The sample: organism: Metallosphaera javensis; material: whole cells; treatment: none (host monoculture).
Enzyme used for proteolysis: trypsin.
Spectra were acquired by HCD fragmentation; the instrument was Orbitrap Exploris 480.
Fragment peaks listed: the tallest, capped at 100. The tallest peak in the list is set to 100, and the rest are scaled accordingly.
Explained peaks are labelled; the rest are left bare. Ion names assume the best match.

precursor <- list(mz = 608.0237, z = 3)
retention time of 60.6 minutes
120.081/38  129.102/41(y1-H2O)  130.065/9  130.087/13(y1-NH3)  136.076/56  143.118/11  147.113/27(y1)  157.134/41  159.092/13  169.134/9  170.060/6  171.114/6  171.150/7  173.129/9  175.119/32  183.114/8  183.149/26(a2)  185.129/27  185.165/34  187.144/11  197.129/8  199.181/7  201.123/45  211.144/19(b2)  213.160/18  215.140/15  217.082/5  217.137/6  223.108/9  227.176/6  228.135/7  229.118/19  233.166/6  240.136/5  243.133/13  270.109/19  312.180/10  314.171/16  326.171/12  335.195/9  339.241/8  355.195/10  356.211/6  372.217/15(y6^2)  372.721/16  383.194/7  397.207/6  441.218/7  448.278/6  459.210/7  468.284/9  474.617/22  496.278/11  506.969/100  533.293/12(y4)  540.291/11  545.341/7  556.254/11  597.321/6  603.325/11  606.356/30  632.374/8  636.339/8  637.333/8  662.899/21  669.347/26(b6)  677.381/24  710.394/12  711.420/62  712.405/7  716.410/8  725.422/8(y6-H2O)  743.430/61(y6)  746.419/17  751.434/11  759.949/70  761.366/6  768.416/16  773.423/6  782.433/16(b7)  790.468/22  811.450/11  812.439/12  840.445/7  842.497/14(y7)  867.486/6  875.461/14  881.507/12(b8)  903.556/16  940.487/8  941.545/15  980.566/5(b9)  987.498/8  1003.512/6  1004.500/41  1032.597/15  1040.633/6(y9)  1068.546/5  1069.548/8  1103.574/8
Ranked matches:
  LPLDTEIVVVPLKEEK - very strong, 99%
Modified residues: none; Formula: C84H144N18O26; Calculated monoisotopic mass: 1821.0499 Da; Mass error: -0.4 ppm; Bond coverage: 8 of 15; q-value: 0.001; Measured neutral mass: 1821.049 Da; Residues whose order the peaks leave open: L1-P2, L3-E6, P11-L12, K13-E15